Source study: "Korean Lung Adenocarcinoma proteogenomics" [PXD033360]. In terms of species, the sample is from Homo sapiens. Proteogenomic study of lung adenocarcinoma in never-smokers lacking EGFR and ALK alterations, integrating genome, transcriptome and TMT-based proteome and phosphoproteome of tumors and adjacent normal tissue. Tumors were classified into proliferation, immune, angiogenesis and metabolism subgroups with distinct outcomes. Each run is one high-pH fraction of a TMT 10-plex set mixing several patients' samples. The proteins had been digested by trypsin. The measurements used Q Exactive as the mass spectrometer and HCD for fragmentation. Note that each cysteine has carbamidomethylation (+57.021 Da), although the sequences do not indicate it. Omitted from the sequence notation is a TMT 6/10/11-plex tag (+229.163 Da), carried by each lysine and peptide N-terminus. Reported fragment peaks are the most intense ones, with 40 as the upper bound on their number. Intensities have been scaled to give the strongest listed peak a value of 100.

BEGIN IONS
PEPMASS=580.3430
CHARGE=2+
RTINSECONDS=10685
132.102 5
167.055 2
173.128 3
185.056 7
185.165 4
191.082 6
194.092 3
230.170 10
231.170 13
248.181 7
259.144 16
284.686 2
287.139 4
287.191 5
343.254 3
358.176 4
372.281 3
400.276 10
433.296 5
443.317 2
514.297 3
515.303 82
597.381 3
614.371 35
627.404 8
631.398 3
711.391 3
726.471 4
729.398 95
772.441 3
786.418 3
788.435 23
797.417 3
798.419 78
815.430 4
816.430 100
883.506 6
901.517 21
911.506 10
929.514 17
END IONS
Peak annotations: {"132.102": "y1", "230.170": "whole tag", "231.170": "y2", "287.191": "b1", "372.281": "a2", "400.276": "b2", "515.303": "b3", "614.371": "b4", "711.391": "b5-H2O", "729.398": "b5", "788.435": "a6", "798.419": "b6-H2O", "816.430": "b6", "901.517": "a7", "911.506": "b7-H2O", "929.514": "b7"}
Candidate peptides:
1. GLDVDSLVI 0.99
Modified residues: only the fixed ones | Elemental formula: C49[13C]4H91N10[15N]O17 | Calculated mass: 1158.6699 Da | Precursor error: +1.3 ppm | Intensity explained: 83% | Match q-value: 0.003 | Source protein: Large ribosomal subunit protein uL22 (RPL17, P18621) | Taxon: Homo sapiens | Observed mass: 1158.671 Da | Specificity: one end was not made by the enzyme